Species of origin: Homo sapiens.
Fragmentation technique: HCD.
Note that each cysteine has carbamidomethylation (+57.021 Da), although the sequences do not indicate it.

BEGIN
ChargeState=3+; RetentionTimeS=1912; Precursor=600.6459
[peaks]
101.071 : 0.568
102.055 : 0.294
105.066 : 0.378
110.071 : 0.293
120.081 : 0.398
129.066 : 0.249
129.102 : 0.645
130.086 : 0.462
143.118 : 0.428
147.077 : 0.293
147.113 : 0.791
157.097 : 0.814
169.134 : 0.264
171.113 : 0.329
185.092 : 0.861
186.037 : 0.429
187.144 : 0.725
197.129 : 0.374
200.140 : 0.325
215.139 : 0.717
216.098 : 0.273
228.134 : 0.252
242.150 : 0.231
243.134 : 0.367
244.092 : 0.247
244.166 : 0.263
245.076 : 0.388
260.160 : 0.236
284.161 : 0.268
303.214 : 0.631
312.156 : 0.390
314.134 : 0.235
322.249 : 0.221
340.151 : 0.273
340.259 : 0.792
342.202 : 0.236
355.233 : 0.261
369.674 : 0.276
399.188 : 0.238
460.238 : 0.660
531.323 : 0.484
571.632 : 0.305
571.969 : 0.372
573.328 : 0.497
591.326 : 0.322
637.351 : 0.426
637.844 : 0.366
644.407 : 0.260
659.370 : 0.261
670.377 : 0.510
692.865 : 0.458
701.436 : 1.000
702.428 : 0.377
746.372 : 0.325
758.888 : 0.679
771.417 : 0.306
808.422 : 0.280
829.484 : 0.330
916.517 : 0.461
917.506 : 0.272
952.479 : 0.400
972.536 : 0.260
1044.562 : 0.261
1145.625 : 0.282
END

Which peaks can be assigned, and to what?
y1 147.113, y2 303.214, y4 531.323, y5 644.407, y6 701.436, y7 829.484, y8 916.517, y11 1145.625, y13^2 637.351, y15^2 758.888, y16^2 808.422, y17^3 571.632, b2 185.092, b3 284.161, b4 399.188, y1-H2O 129.102, y1-NH3 130.086, y14-NH3^2 692.865, a2 157.097, int(GAS) 216.098, int(PVD) 312.156, int(LLD) 342.202, imm Q 101.071, y17^3+i 571.969

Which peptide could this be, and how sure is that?
SPVDQGATGASQGLLDRK (confidence 99%)